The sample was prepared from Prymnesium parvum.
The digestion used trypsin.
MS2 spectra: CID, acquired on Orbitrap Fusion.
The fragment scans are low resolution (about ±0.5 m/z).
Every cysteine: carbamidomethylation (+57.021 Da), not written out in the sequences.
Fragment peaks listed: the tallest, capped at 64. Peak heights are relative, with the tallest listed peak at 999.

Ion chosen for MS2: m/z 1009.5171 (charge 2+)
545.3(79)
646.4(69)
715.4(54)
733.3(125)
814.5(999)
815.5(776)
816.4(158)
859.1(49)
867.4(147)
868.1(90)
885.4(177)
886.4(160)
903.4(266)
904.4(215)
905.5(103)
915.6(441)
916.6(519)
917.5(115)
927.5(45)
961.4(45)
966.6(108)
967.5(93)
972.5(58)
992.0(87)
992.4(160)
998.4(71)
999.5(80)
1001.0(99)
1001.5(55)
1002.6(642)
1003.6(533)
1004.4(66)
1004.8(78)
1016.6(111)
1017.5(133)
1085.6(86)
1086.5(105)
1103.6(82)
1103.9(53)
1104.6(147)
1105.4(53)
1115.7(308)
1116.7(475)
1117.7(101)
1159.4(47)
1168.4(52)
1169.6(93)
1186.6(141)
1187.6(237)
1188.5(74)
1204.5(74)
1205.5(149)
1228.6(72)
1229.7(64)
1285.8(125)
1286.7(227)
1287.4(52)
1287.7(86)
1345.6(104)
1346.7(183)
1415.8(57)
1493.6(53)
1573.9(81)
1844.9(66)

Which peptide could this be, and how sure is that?
VWCGTEGLLSTPATSAVIR (prob. 0.99)

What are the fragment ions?
y5 (545.3), y6 (646.4), b6-H2O (715.4), b6 (733.3), y8 (814.5), y17 2+ (867.4), b8-H2O (885.4), b8 (903.4), y9 (915.6), b9-NH3 (999.5), y10 (1002.6), b9 (1016.6), b10-H2O (1085.6), b10 (1103.6), y11 (1115.7), b11-H2O (1186.6), b11 (1204.5), y12 (1228.6), y12 M+1 (1229.7), y13 (1285.8)

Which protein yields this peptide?
phosphoglucomutase (alpha-D-glucose-1,6-bisphosphate-dependent) (AB1Y20_004914, A0AB34J0L0), residues 98 to 116.

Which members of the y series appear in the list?
y5, y6, y8, y9, y10, y11, y12, y13 and y17.

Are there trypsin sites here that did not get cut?
Count: 0.

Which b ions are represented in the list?
b6, b8, b9, b10 and b11.